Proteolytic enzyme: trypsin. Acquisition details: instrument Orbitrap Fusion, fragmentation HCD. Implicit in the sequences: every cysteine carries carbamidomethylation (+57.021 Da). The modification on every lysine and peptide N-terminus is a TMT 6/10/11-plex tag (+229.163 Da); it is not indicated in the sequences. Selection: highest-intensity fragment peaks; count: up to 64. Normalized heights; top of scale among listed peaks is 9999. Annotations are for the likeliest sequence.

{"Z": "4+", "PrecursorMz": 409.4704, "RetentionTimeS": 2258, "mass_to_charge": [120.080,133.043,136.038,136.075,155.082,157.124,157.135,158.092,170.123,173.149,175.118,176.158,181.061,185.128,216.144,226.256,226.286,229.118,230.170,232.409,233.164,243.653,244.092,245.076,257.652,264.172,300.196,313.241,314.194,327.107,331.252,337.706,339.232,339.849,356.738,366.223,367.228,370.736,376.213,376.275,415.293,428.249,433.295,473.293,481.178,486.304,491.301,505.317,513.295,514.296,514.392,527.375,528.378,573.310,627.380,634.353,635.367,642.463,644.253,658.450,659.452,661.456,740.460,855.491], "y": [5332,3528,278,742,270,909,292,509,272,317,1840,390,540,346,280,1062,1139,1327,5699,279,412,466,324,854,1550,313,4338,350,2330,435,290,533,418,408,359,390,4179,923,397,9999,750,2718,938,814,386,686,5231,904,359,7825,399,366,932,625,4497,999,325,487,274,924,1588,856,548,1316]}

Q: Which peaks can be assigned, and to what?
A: 376.28 -> y1, 491.30 -> y2, 367.23 -> b1, 514.30 -> b2, 257.65 -> b2++, 627.38 -> b3, 314.19 -> b3++, 740.46 -> b4, 370.74 -> b4++, 855.49 -> b5, 428.25 -> b5++, 473.29 -> y2-H2O, 339.23 -> a1, 486.30 -> a2, 229.12 -> internal-LD, 245.08 -> internal-DE, 120.08 -> imm F, 133.04 -> imm C(cam), 230.17 -> whole tag

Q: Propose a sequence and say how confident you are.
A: HFILDECDK
Reliability: very high
Close rivals: none